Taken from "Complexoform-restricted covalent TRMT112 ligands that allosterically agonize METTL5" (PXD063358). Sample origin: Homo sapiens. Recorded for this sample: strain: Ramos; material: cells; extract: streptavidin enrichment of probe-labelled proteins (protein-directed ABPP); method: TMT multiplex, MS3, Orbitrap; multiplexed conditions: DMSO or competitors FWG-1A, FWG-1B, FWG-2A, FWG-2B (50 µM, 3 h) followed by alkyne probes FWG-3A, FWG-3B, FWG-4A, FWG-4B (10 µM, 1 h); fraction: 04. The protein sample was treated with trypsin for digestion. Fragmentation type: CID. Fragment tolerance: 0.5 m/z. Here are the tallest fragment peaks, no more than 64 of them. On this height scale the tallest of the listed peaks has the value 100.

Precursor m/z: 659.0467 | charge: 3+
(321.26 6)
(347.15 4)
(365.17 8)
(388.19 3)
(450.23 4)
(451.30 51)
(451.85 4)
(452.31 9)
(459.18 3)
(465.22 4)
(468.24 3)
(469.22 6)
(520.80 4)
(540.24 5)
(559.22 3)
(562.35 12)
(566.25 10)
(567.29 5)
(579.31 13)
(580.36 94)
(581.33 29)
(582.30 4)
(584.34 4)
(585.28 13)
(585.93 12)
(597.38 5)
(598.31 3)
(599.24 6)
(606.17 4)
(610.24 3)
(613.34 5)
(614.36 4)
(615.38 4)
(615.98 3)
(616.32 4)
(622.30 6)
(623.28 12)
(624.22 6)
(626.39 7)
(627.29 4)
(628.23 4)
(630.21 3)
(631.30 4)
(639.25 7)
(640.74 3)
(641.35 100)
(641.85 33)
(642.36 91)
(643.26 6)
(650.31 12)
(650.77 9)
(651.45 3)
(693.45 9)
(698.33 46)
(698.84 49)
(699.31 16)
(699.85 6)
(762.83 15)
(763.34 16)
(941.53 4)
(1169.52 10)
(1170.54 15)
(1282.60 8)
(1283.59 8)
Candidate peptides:
1. LTVQEEQIVELIEK(tmtpro): 0.85
Modifications: a TMTpro tag on K14; Theoretical neutral mass: 1974.1210 Da; Precursor mass error: -1.4 ppm; Backbone bonds with an ion: 6 of 13; Species: Homo sapiens; Precursor neutral mass: 1974.118 Da; Order not fixed by the main ion series: L1-I8
Explained peaks: y2 = 580.36, y1 = 451.30, b12^2 = 698.84, b11^2 = 641.85, y2 M+1 = 581.33, b13^2 = 763.34, b10^2 = 585.28, y2-18 = 562.35, b10 = 1169.52, y3 = 693.45, b11 = 1282.60, b9^2 = 520.80, b8 = 941.53